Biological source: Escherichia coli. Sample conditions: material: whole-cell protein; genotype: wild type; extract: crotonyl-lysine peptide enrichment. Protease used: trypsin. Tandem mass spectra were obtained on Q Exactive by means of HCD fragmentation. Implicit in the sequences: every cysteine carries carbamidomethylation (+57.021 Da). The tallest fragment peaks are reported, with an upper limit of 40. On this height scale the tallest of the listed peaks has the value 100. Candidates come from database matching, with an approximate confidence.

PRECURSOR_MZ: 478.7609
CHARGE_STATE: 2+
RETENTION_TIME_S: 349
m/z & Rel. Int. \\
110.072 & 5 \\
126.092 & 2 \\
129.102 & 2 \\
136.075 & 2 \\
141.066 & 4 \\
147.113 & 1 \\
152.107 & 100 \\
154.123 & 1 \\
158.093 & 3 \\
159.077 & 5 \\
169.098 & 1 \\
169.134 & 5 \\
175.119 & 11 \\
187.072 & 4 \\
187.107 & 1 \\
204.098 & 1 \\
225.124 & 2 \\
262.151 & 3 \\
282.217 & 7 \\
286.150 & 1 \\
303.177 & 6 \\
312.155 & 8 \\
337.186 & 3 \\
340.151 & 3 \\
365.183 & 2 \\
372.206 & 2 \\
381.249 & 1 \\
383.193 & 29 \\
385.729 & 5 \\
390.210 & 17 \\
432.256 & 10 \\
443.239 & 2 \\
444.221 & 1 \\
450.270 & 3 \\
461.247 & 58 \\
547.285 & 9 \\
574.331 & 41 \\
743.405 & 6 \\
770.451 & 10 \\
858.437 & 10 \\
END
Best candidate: ADK(+68.03)LASGAR (99%)
Mods: crotonylation on K3; Calculated mass: 955.5087 Da; Explained intensity: 53%; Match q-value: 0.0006; Taxon: Escherichia coli; Order taken from the database: G7-A8
Peak assignments: {"158.09": "y1-NH3", "159.08": "a2", "175.12": "y1", "187.07": "b2", "286.15": "y3-NH3", "303.18": "y3", "312.16": "internal DK(+68.03)", "365.18": "b3-H2O", "381.25": "internal K(+68.03)LA", "383.19": "b3", "385.73": "y7^2+", "390.21": "y4", "443.24": "y8^2+", "444.22": "y5-NH3", "461.25": "y5", "574.33": "y6", "770.45": "y7"}